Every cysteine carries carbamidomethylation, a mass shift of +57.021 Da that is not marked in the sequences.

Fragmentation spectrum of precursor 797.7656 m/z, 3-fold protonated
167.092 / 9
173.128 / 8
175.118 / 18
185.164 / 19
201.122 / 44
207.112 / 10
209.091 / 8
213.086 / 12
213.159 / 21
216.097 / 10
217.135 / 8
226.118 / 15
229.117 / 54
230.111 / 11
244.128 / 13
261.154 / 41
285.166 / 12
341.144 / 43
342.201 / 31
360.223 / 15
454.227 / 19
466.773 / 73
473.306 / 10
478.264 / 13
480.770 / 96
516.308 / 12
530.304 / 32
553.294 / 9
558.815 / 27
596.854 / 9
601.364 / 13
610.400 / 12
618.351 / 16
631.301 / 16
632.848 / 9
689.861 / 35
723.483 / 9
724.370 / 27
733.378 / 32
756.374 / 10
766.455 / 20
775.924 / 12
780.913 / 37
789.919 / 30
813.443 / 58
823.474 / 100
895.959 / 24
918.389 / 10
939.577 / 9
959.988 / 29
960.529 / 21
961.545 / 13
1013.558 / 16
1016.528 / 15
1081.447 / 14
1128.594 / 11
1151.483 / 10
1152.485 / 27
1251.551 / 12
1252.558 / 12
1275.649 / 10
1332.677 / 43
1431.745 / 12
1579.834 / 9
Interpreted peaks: 261.154 = y2, 360.223 = y3, 473.306 = y4, 601.364 = y5, 813.443 = y7, 1013.558 = y9, 1128.594 = y10, 1275.649 = y11, 1332.677 = y12, 1431.745 = y13, 285.166 = b3, 766.455 = b8, 823.474 = b9, 960.529 = b10, 480.770 = b10²⁺, 530.304 = b11²⁺, 558.815 = b12²⁺, 689.861 = b14²⁺, 733.378 = b15²⁺, 789.919 = b16²⁺, 895.959 = b18²⁺, 959.988 = b19²⁺, 1016.528 = b20²⁺, 244.128 = y2-NH3, 724.370 = b15-H2O²⁺, 780.913 = b16-H2O²⁺, 173.128 = internal LS-CO, 185.164 = internal LV-CO, 201.122 = internal LS, 213.086 = internal PD, 213.159 = internal LV, 341.144 = internal PDQ, 454.227 = internal LPDQ, 553.294 = internal PDQLV
Top hit: GARPLSLAGHVGFDSLPDQLVNK
Certainty: 99%
Mods: none
Molecular formula: C106H171N31O32
Explained intensity: 67%
Bonds covered: 14 of 22
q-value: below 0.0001
Protein match: Septin (SEPTIN10, A0A671WNI0)
Protein positions: 36-58
Organism: Sparus aurata
Observed mass: 2390.275 Da

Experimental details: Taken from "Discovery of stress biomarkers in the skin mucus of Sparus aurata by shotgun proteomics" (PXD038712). Origin (species): Sparus aurata. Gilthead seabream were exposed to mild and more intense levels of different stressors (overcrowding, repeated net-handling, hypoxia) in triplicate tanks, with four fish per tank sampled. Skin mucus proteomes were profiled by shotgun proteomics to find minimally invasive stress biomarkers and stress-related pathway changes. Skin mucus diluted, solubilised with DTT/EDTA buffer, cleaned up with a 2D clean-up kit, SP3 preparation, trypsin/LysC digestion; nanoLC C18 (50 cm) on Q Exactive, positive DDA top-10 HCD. Experimental condition: material: skin mucus; treatment: hypoxia. The proteins were cleaved with trypsin. The spectra were recorded on Q Exactive.